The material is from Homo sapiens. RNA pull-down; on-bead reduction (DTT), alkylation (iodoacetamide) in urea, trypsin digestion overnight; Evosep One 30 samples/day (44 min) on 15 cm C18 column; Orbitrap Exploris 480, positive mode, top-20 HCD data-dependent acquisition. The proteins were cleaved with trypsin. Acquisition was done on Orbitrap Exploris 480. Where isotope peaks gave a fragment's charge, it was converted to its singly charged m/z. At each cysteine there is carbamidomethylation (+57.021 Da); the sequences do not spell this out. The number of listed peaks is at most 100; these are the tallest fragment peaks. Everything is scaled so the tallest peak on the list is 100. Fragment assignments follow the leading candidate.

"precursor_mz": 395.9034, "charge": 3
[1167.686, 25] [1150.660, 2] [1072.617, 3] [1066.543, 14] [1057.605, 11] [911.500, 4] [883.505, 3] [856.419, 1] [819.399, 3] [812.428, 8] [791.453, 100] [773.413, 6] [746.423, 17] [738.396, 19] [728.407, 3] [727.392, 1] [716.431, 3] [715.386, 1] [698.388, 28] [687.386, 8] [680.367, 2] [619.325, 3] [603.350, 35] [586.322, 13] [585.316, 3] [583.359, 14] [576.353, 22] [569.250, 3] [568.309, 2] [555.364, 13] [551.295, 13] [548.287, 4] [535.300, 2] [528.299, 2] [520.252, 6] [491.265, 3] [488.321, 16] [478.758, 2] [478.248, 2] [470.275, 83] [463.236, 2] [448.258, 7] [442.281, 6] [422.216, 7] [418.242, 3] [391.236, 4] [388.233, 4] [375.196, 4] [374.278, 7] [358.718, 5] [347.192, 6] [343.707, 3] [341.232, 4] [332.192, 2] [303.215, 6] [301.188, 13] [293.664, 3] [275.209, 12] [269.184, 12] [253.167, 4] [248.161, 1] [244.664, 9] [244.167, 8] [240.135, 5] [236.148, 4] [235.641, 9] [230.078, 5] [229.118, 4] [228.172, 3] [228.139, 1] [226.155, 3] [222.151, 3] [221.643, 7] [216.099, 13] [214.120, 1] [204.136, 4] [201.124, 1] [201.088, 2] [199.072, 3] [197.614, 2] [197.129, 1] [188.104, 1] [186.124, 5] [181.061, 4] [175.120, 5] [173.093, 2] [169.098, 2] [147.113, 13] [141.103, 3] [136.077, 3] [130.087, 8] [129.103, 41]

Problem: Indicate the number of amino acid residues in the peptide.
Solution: 10 residues.

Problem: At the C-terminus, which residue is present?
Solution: Lysine (K).

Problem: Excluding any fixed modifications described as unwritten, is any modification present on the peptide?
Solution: Nope.

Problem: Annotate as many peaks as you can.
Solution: 129.103 = y1-H2O | 130.087 = y1-NH3 | 147.113 = y1 | 235.641 = b4++ | 244.664 = y4++ | 253.167 = b2-NH3 | 275.209 = y2 | 293.664 = y5-NH3++ | 341.232 = b3 | 358.718 = y6++ | 374.278 = y3 | 442.281 = a4 | 470.275 = b4 | 488.321 = y4 | 528.299 = y9-NH3++ | 555.364 = a5 | 583.359 = b5 | 586.322 = y5-NH3 | 603.350 = y5 | 698.388 = b6 | 716.431 = y6 | 812.428 = b7 | 883.505 = a8 | 911.500 = b8 | 1072.617 = y9

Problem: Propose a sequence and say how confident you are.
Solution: LRAEIDNVKK
Confidence: near certain